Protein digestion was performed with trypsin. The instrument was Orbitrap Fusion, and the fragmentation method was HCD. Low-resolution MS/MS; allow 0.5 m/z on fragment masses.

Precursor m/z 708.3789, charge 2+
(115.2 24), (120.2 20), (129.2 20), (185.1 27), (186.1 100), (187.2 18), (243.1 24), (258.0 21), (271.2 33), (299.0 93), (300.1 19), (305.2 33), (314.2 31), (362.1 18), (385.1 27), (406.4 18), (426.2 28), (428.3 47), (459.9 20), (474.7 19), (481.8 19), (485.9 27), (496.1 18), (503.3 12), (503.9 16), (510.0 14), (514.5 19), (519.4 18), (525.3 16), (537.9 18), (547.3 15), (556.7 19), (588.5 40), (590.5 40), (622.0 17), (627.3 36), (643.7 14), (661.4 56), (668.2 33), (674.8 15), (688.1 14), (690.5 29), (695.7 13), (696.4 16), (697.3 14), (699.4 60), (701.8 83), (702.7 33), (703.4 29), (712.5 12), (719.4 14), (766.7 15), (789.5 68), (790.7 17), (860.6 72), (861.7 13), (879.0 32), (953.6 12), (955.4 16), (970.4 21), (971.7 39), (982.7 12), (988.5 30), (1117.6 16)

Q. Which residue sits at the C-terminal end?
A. Lysine, K.

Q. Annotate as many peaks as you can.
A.
  115.2 b(1)
  129.2 y(1)-H2O
  186.1 b(2)
  271.2 a(3)
  299.0 b(3)
  305.2 y(3)
  428.3 b(4)
  519.4 y(5)
  590.5 y(6)
  627.3 b(6)
  661.4 y(7)
  699.4 parent-H2O++
  789.5 y(8)
  860.6 y(9)
  861.7 y(9) M+1
  988.5 y(10)
  1117.6 y(11)

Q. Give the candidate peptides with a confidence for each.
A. [Carbamyl]-AALEQAQAALTSAK, probability 0.90

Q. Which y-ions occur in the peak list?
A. y3, y5, y6, y7, y8, y9, y10 and y11.

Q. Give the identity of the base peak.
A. Peak at m/z 186.1, assigned b(2): the first 2 residues (AA), charge 1+.

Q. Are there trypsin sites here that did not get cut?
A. There are none.